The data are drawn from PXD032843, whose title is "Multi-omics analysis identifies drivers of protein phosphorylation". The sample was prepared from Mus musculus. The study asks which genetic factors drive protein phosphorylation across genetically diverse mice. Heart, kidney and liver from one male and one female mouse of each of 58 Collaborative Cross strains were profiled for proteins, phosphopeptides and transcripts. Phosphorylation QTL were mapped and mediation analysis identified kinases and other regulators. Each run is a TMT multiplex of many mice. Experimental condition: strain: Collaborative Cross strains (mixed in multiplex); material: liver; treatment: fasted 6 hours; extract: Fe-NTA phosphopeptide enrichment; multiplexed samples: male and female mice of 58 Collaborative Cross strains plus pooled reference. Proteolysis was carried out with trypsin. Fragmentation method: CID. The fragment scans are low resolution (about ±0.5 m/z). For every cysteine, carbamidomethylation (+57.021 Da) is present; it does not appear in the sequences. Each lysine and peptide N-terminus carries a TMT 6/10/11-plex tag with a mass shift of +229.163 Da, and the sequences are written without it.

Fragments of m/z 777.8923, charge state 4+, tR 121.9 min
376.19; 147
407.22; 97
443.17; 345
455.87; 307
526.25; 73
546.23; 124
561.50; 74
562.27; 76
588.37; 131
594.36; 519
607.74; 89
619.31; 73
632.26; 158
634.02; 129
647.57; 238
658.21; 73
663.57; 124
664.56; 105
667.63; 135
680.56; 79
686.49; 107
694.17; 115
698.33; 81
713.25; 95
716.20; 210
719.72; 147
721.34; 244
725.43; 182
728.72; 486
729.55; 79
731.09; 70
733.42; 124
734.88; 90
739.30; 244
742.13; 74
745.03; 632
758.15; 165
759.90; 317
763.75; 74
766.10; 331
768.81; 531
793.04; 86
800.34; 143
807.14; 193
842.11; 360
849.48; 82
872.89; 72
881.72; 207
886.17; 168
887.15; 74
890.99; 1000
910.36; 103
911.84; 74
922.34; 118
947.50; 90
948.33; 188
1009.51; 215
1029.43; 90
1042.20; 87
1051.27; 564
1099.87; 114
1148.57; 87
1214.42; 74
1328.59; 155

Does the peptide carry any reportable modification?
Yes. Present: phosphorylation on T17.

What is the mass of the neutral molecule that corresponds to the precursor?
A neutral mass of 3107.540 Da follows from (m/z − 1.00728) × 4.

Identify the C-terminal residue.
Lysine, written K.

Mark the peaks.
376.19 (y1 +K), 562.27 (y3 +SV), 716.20 (y5 +PG), 407.22 (y6 2+ +P), 910.36 (y7 +P), 455.87 (y7 2+), 546.23 (y8 2+ +T(ph)), 667.63 (y10 2+ +SR), 725.43 (y11 2+ +D), 768.81 (y12 2+ +S), 842.11 (y13 2+ +F), 890.99 (y14 2+ +P), 594.36 (y14 3+), 948.33 (y15 2+ +N), 632.26 (y15 3+), 1029.43 (y16 2+ +Y), 443.17 (b2 +NV), 694.17 (b5 +PPG), 807.14 (b6 +L), 1051.27 (b8 +DE), 526.25 (b8 2+), 1214.42 (b9 +Y), 1328.59 (b10 +N), 1009.51 (b16 2+), 1148.57 (b18 2+ +T(ph)P), 698.33 (y5-H2O), 719.72 (y12-H3PO4 2+), 759.90 (y12-H2O 2+), 1099.87 (b17 2+ or b18-H3PO4 2+)

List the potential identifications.
NVPPGLDEYNPFSDSRT(ph)PPPGSVK, fairly high, 85%; else NVPPGLDEYNPFSDS(ph)RTPPPGSVK, very low, 10%
These differ only in where the modification sits.

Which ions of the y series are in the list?
y1, y3, y5, y6, y7, y8, y10, y11, y12, y13, y14, y15 and y16.